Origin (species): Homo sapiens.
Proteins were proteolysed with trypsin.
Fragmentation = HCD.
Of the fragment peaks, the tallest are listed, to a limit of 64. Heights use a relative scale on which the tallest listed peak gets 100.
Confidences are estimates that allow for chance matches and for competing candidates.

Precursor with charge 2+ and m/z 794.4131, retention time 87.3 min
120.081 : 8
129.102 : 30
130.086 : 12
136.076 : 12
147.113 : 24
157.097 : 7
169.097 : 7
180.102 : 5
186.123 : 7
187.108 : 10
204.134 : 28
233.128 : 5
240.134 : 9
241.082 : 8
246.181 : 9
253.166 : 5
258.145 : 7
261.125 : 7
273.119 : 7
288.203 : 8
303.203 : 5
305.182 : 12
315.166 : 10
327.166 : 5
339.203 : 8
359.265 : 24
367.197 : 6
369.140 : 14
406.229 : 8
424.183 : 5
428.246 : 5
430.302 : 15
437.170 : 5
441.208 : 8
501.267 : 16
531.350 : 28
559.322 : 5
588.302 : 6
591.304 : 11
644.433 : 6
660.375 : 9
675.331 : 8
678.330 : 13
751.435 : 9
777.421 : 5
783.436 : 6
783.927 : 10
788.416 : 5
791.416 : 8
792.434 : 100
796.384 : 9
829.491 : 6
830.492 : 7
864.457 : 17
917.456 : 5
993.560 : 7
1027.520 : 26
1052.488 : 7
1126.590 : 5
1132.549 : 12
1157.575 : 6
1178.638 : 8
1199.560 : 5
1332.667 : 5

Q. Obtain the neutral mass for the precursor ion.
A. Take the m/z, subtract 1.00728, multiply what remains by 2, and you get 1586.812 Da.

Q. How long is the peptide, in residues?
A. Length: 15 residues.

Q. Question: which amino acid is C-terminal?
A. K, lysine.

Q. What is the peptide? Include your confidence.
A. GVVSLSQELSSPEQK 0.99

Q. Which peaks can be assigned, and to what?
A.
- a(2), 129.102
- y(1)-NH3, 130.086
- y(1), 147.113
- b(2), 157.097
- y(2)-NH3, 258.145
- y(4), 501.267
- y(5), 588.302
- y(6), 675.331
- y(7), 788.416
- y(8), 917.456
- y(10), 1132.549
- y(12), 1332.667
Likely interfering peptide: EEQFNM(+15.99)LSSDLEK, 2+, precursor 793.36. Ions: y(6) 678.330, y(7) 791.416, y(9) 1052.488, y(10) 1199.560